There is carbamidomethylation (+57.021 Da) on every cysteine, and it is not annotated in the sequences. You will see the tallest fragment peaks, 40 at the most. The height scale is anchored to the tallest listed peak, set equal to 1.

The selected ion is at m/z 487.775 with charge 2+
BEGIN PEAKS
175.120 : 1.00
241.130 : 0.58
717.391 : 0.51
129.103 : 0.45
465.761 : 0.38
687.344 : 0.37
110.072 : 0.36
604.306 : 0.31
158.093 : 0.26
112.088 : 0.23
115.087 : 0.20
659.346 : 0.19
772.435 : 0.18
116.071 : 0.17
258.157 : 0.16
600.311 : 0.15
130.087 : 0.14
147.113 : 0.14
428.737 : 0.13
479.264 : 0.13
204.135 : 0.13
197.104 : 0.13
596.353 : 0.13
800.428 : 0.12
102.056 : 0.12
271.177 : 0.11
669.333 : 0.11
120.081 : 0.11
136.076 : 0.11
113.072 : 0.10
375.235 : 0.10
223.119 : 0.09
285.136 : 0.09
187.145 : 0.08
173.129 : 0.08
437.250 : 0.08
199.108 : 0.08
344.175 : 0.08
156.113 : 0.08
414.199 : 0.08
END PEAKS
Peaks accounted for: y1 175.120, y3 375.235, y5 604.306, y6 717.391, y7^2 437.250, b2 258.157, b5 600.311, b6 687.344, b6^2 344.175, b7 800.428, y1-NH3 158.093, y2-NH3 271.177, y7-NH3^2 428.737, b2-NH3 241.130, b6-H2O 669.333, a6 659.346, a7 772.435, precursor-NH3^2 479.264, immonium R-NH3 112.088
Top hit: TRLDNSIR (confidence 0.99)
Mods: none; Formula: C39H71N15O14; Theoretical neutral mass: 973.5305 Da; Bond coverage: 6 of 7; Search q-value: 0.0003

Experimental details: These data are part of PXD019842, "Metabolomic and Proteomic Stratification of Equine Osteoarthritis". Taxon: Equus caballus. Experimental condition: material: synovial fluid; extract: ProteoMiner depleted. Digest: trypsin. The measurements were made on Q Exactive.